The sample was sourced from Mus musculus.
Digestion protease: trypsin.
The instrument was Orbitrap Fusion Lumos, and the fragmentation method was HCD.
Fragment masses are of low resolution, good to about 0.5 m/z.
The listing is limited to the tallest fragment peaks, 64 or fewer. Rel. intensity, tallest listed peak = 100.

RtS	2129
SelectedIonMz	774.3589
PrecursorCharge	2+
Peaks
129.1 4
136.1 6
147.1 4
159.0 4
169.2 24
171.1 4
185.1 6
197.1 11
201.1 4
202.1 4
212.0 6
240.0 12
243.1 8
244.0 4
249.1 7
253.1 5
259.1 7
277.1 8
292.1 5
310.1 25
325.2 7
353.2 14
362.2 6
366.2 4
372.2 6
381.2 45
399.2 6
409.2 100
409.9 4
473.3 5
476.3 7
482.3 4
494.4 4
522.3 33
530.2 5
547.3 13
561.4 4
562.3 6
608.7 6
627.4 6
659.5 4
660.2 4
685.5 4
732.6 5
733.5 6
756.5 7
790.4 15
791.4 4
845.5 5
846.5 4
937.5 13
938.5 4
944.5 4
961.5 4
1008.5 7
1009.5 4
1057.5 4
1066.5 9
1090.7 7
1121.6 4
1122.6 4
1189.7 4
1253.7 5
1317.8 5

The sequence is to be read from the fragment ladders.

Precursor (2+) at m/z 774.3589: neutral mass 1546.703 Da.

y ions read from the C-terminal end; the starting point is water plus a proton (19.018):
y1 147.1: +128.1 = K/Q
y3 362.2: +215.1 = possibly K/Q + S, or N + T (order not shown)
y4 476.3: +114.1 = N
y5 547.3: +71.0 = A
y6 733.5: +186.2 = W
y7 790.4: +56.9 = G
y8 937.5: +147.1 = F
y9 1066.5: +129.0 = E
MH+ minus the last y ion: 481.2 = an open gap

In the b series, reading runs from the N-terminus and begins at a proton (1.007):
b? 240.0: +239.0 = an open gap
b? 353.2: +113.2 = L/I
b? 482.3: +129.1 = E

From these steps alone: <gap 239.0>LEEFGWAN<gap 215.1>(K/Q). L is written for L/I.

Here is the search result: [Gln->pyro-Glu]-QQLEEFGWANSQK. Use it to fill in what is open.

[Gln->pyro-Glu]-QQ accounts for the 239.0 gap (calc. 239.091).
SQ accounts for the 215.1 gap (calc. 215.091).
Whole peptide: calculated 1546.705 Da, measured 1546.703.

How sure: 99%
Labelled peaks: 790.4 [y7] | 353.2 [b3] | 937.5 [y8] | 547.3 [y5] | 240.0 [b2] | 1066.5 [y9] | 325.2 [a3] | 476.3 [y4] | 733.5 [y6] | 212.0 [a2] | 362.2 [y3] | 530.2 [y5-NH3] | 482.3 [b4] | 791.4 [y7 iso1] | 129.1 [y1-H2O] | 938.5 [y8 iso1] | 147.1 [y1] | 159.0 [W immonium]